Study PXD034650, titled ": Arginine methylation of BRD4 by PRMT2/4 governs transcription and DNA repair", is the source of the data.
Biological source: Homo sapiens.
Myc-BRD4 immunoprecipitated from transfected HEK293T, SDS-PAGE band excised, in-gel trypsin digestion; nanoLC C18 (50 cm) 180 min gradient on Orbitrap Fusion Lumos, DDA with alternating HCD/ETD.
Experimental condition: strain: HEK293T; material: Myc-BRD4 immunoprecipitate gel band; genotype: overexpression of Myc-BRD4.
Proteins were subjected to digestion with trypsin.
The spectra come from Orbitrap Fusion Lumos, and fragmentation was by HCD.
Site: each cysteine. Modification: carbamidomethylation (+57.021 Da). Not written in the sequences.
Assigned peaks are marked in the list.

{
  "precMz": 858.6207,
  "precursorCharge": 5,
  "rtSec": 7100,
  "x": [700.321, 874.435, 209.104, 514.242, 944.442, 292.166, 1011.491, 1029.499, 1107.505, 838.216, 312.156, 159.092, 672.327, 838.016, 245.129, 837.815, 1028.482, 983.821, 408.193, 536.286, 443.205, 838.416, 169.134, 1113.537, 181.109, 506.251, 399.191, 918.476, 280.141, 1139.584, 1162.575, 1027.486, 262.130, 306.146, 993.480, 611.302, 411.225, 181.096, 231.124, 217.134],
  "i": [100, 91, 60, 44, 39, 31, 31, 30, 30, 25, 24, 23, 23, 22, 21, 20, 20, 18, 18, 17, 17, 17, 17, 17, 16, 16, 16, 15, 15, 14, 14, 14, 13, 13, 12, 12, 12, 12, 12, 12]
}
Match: no reliable match
Neutral mass: 4288.067 Da